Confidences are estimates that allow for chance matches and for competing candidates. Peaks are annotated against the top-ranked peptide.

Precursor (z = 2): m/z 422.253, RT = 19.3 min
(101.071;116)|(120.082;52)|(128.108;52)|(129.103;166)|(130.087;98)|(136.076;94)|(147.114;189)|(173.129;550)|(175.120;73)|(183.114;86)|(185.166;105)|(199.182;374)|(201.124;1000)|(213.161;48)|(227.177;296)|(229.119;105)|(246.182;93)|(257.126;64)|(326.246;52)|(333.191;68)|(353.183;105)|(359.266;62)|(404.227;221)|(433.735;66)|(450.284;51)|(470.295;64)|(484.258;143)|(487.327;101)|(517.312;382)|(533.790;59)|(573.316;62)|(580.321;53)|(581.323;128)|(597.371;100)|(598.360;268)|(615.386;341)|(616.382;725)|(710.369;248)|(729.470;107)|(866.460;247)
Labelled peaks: 147.114 (y1+ +K); 246.182 (y2+ +V); 359.266 (y3+ +L); 487.327 (y4+ +Q); 615.386 (y5+ +Q); 229.119 (b2+ +DL); 129.103 (y1-H2O+); 130.087 (y1-NH3+); 470.295 (y4-NH3+); 598.360 (y5-NH3+); 201.124 (a2+); 101.071 (imm. Q)
ID: DLQQLVK
Est. probability: 0.99
Chemical formula: C37H66N10O12; Monoisotopic mass: 842.4862 Da; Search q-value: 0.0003; Source protein: Acetoacetate metabolism regulatory protein AtoC (DEACI_1947, A0A8S0X017); Protein's organism: Acididesulfobacillus acetoxydans; Neutral mass: 842.491 Da; Stretches of unproven order: D1-L2
Likely also present: TVVTGVEMFRK (3+), giving 450.284 (y3+); 581.323 (y4+); 710.369 (y5+); 866.460 (y7+)

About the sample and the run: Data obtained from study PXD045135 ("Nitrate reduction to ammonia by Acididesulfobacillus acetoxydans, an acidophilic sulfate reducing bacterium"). The analysed material came from Acididesulfobacillus acetoxydans. The digesting enzyme was trypsin. The measurements used Orbitrap Exploris 480 as the mass spectrometer and HCD for fragmentation.